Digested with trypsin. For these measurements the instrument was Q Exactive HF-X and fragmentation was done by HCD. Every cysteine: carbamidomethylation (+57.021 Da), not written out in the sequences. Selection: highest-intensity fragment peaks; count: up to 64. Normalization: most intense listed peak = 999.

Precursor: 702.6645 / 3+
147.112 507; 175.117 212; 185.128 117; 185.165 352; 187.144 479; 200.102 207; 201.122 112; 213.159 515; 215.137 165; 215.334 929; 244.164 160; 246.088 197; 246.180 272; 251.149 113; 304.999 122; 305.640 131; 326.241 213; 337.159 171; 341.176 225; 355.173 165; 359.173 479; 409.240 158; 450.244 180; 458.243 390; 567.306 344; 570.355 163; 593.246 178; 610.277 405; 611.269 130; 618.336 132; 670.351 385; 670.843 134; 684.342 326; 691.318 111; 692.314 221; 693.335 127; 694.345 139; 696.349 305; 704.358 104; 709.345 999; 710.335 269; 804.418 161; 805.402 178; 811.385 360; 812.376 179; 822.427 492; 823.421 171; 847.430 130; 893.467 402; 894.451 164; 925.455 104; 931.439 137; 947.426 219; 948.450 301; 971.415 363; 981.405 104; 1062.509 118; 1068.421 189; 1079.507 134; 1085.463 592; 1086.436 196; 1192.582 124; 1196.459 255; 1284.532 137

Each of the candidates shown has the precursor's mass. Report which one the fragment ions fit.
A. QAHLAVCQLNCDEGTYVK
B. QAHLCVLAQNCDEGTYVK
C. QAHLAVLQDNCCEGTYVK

Best fit: B

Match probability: 99%
Assignments:
147.112	y1
246.180	y2
409.240	y3
567.306	y5
696.349	y6
811.385	y7
971.415	y8
1085.463	y9
1284.532	y11
200.102	b2
337.159	b3
450.244	b4
610.277	b5
305.640	b5^2
709.345	b6
355.173	b6^2
822.427	b7
893.467	b8
1068.421	y9-NH3
1196.459	y10-NH3
593.246	b5-NH3
691.318	b6-H2O
692.314	b6-NH3
804.418	b7-H2O
805.402	b7-NH3
185.128	int. LA
185.165	int. VL-CO
213.159	int. VL
251.149	int. HL